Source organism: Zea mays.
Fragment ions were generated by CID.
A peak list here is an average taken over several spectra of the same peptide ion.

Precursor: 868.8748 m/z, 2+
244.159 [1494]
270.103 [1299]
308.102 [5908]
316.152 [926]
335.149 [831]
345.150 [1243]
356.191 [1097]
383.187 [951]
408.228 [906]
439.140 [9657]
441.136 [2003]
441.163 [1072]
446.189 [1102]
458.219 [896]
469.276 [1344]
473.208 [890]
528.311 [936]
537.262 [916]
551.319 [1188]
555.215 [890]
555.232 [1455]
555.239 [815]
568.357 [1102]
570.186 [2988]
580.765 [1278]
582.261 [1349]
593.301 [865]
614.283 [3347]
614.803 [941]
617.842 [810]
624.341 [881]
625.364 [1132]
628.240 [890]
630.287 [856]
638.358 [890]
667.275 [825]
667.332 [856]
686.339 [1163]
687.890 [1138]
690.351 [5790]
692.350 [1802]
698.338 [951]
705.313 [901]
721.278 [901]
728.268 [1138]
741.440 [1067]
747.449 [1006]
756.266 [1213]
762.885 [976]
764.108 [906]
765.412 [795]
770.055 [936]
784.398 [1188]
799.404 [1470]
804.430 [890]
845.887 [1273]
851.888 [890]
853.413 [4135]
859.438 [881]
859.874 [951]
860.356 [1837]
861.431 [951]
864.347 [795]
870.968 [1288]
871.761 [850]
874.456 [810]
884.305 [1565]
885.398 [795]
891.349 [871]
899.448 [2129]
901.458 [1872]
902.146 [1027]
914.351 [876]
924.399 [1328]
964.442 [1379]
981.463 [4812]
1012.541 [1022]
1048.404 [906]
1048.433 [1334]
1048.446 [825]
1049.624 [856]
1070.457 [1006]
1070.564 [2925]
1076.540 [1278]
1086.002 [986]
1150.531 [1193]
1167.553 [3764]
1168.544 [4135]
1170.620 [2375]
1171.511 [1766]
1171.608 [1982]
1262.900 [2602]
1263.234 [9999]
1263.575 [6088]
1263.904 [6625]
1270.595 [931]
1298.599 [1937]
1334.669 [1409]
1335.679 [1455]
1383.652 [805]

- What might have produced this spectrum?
  C(cam)FMMWQYPWYPK
Match probability: 0.99

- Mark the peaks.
  244.159: y2
308.102: b2
439.140: b3
570.186: b4
593.301: y4
690.351: y5
728.268: a5
756.266: b5
853.413: y6
859.874: p-H2O++
860.356: p-NH3++
884.305: b6
964.442: y7-NH3
981.463: y7
1150.531: y8-NH3
1167.553: y8
1168.544: y8 isotope
1298.599: y9

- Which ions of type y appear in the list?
  y2, y4, y5, y6, y7, y8 and y9.

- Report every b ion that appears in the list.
  b2, b3, b4, b5 and b6.

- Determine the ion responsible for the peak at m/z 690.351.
  Peak m/z 690.351 -> y5: the last 5 residues (PWYPK), charge 1+.